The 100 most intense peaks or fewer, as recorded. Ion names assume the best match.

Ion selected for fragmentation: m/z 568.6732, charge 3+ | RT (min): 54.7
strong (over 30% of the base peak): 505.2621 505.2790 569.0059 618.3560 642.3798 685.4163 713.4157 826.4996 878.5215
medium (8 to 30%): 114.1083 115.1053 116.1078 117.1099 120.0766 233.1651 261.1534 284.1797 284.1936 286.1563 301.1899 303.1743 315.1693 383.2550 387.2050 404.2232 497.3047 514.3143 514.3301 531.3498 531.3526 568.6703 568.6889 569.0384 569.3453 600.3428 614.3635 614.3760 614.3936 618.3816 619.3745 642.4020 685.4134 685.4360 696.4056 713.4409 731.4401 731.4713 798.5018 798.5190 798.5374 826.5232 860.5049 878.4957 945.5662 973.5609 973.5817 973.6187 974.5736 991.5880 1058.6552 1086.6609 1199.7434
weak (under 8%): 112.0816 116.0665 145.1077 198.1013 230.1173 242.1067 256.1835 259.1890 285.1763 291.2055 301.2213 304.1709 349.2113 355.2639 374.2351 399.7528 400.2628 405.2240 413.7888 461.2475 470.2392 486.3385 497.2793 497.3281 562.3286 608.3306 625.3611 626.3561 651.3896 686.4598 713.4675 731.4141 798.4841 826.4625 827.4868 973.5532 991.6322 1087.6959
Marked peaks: 303.1743 = y3 +GAR | 404.2232 = y4 +T | 505.2790 = y5 +T | 618.3560 = y6 +L | 731.4401 = y7 +L | 878.5215 = y8 +F | 991.5880 = y9 +I | 514.3143 = b3 +[iTRAQ4plex]-RVN | 642.3798 = b4 +Q | 713.4157 = b5 +A | 826.4996 = b6 +I | 973.5609 = b7 +F | 1086.6609 = b8 +L | 1199.7434 = b9 +L | 286.1563 = y3-17 | 387.2050 = y4-17 | 600.3428 = y6-18 | 713.4409 = y7-18 | 860.5049 = y8-18 | 973.5817 = y9-18 | 383.2550 = b2-17 | 497.3047 = b3-17 | 625.3611 = b4-17 | 685.4163 = a5 | 798.5018 = a6 | 1058.6552 = a8 | 568.6703 = prec(3+) | 145.1077 = cleaved tag | 114.1083 = reporter | 115.1053 = reporter | 116.1078 = reporter | 117.1099 = reporter | 405.2240 = y4 M+1
Potential peptides:
* [iTRAQ4plex]-RVNQAIFLLTTGAR (50%)
* [iTRAQ4plex]-RVNQAIFLITTGAR (50%)
Leucine and isoleucine cannot be told apart here.
Measured neutral mass: 1702.998 Da

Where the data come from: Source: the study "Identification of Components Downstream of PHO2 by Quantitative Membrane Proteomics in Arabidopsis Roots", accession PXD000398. Organism(s): Arabidopsis thaliana. Digestion protease: trypsin. These spectra were measured on TripleTOF 5600.